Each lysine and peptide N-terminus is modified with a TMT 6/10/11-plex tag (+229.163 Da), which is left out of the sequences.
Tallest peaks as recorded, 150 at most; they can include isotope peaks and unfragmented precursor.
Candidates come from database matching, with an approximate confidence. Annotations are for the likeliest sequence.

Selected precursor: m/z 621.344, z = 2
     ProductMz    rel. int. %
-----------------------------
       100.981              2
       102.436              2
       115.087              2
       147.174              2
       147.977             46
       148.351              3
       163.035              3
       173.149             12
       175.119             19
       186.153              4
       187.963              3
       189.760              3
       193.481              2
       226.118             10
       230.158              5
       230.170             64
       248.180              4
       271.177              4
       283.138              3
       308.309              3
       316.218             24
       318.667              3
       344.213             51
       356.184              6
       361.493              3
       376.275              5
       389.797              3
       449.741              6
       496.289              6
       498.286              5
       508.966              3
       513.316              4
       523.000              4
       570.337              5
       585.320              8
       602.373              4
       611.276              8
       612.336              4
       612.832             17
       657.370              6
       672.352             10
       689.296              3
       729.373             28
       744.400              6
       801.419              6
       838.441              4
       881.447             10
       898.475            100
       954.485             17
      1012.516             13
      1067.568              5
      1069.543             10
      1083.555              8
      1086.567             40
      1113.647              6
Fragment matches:
| m/z | ion |
|---|---|
| 175.119 | y1 |
| 226.118 | internal PQ |
| 230.170 | cleaved tag |
| 271.177 | y2-NH3 |
| 283.138 | internal GPQ |
| 316.218 | a1 |
| 344.213 | b1 |
| 449.741 | y9 2+ |
| 496.289 | y4-NH3 |
| 498.286 | b3 |
| 513.316 | y4 |
| 570.337 | y5 |
| 585.320 | b4 |
| 612.336 | precursor-H2O 2+ |
| 612.832 | precursor-NH3 2+ |
| 657.370 | y6 |
| 672.352 | b5 |
| 729.373 | b6 |
| 744.400 | y7 |
| 801.419 | y8 |
| 881.447 | y9-NH3 |
| 898.475 | y9 |
| 954.485 | b8 |
| 1067.568 | b9 |
Match: NPGSSGPQLR, 0.99
Elemental formula: C49[13C]4H89N16[15N]O17
Calculated monoisotopic mass: 1240.6727 Da
Intensity explained: 66%
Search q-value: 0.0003
Organism: Canis lupus
Precursor neutral mass: 1240.673 Da

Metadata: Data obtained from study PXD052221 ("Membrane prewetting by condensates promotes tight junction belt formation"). Organism of origin: Canis lupus familiaris. Experimental condition: strain: MDCK-II. Proteins were subjected to digestion with trypsin. The instrument used was Orbitrap Fusion Lumos.